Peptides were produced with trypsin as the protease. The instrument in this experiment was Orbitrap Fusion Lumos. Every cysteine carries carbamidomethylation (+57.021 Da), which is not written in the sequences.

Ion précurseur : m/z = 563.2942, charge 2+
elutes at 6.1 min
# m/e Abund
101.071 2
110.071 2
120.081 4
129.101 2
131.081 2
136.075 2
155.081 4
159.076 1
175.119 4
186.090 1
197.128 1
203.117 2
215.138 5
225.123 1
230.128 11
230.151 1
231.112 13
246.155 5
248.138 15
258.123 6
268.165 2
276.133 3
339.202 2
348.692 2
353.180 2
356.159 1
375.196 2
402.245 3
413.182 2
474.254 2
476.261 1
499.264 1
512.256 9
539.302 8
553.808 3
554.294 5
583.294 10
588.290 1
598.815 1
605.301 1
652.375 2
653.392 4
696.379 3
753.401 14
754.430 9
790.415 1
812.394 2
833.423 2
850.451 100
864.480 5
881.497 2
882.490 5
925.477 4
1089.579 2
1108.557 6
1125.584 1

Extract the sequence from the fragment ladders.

Charge 2+ and m/z 563.2942 put the neutral mass of the precursor at 1124.574 Da.

y ladder from the C-terminus, baseline water + proton = 19.018:
y1 175.119: +156.101 = R
y2 246.155: +71.036 = A
y3 375.196: +129.041 = E
y4 512.256: +137.060 = H
y5 583.294: +71.038 = A
y6 696.379: +113.085 = L/I
y7 753.401: +57.022 = G
y8 850.451: +97.050 = P
What is left from the last y ion to MH+: 275.13 = possibly F + Q, or K + M(+15.99)

Partial sequence: [275.13]PGLAHEAR. Any L could be I.

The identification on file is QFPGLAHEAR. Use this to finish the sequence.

275.13 Da is QF, whose residues add up to 275.127.
The peptide's calculated mass is 1124.573 Da.

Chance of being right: 0.99
Peak annotations:
- 175.119: y1+
- 246.155: y2+
- 375.196: y3+
- 512.256: y4+
- 583.294: y5+
- 696.379: y6+
- 348.692: y6++
- 753.401: y7+
- 850.451: y8+
- 499.264: y9++
- 276.133: b2+
- 833.423: y8-NH3+
- 258.123: b2-H2O+
- 356.159: b3-NH3+
- 413.182: b4-NH3+
- 101.071: a1+
- 248.138: a2+
- 1125.584: p+
- 155.081: internal PG
- 268.165: internal PGL
- 339.202: internal PGLA
- 476.261: internal PGLAH
- 605.301: internal PGLAHE
- 110.071: imm(H)
- 120.081: imm(F)